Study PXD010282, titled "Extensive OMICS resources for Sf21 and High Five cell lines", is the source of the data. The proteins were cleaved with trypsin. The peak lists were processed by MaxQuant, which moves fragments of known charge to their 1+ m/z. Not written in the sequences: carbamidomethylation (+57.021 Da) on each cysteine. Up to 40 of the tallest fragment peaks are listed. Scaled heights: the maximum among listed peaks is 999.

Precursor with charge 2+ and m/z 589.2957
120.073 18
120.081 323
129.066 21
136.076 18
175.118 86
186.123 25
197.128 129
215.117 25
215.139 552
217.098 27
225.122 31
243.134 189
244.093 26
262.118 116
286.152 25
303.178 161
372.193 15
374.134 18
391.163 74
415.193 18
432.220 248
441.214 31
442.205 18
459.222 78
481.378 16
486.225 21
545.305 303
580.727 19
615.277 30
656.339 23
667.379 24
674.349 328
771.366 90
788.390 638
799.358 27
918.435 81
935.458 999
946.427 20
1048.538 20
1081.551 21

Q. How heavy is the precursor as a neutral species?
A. Take the m/z, subtract 1.00728, multiply what remains by 2, and you get 1176.577 Da.

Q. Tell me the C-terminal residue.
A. The residue is arginine (R).

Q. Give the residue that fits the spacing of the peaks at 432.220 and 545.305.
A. The two peaks differ by 113.085; this matches leucine or isoleucine (L/I), residue mass 113.084.

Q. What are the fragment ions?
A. 120.081 immonium F, 175.118 y1, 215.139 a2, 225.122 b2-H2O, 243.134 b2, 244.093 int(NE), 262.118 int(FN), 286.152 y2-NH3, 303.178 y2, 372.193 b3-H2O, 391.163 int(FNE), 415.193 y3-NH3, 432.220 y3, 459.222 y7-H2O²⁺, 545.305 y4, 615.277 b5-H2O, 656.339 y5-H2O, 674.349 y5, 771.366 y6-NH3, 788.390 y6, 918.435 y7-NH3, 935.458 y7, 1048.538 y8

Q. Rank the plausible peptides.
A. EIFNEIEQR 0.99